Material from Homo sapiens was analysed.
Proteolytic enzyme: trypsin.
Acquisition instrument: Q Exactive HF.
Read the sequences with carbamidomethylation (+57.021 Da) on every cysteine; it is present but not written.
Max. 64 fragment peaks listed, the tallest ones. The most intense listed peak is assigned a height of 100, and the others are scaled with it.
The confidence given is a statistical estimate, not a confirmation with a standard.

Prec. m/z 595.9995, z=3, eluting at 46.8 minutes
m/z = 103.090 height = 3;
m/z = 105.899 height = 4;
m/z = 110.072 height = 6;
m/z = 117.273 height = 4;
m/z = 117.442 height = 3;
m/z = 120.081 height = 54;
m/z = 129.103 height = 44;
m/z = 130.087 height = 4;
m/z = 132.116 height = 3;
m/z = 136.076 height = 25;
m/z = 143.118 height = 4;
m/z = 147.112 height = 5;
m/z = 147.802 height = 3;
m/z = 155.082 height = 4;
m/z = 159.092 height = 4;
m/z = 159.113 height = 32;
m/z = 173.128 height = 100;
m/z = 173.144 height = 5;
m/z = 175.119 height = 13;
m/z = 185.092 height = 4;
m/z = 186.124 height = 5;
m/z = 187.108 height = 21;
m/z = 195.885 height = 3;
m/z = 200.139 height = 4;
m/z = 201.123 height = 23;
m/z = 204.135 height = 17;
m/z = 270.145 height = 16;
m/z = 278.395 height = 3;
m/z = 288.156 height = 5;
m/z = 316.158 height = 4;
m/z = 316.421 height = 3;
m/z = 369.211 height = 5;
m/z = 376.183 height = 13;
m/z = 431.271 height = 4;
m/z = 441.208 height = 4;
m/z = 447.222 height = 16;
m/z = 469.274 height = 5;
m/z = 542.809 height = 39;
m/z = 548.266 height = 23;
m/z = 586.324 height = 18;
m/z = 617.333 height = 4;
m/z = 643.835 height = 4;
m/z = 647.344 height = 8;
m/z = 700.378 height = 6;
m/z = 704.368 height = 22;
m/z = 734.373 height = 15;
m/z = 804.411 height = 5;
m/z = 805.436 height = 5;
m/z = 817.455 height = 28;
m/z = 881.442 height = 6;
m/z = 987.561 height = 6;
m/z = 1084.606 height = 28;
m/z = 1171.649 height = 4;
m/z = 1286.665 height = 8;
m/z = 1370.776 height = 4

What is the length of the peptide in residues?
17 residues in total.

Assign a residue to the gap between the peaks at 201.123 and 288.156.
The residue matching the gap of 87.033 is serine (S), residue mass 87.032.

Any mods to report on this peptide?
The answer is no.

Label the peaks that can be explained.
a2 173.13
y10++ 542.81
internal-SV-CO 159.11
y10 1084.61
y7 817.46
b2 201.12
y6 704.37
internal-SV 187.11
y11++ 586.32
b3-H2O 270.15
y1 175.12
y12 1286.67
y9 987.56
y13++ 700.38
b4-H2O 369.21
b3 288.16
y12++ 643.84
y5 617.33
y11 1171.65
internal-PG 155.08
internal-SP 185.09
y3 431.27

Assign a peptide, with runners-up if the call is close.
SISVIDSPGILSGEKQR
Chance of being right: 90%

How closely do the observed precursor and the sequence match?
The deviation from the calculated m/z of 595.9950 is +7.5 ppm.

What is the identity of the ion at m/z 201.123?
The signal at m/z 201.123 is annotated b2: the first 2 residues (SI), charge 1+.

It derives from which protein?
EH domain-containing protein 4 (EHD4, Q9H223), residues 151 to 167.

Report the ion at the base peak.
The identity of the m/z 173.128 peak is a2: the first 2 residues (SI), charge 1+, minus CO.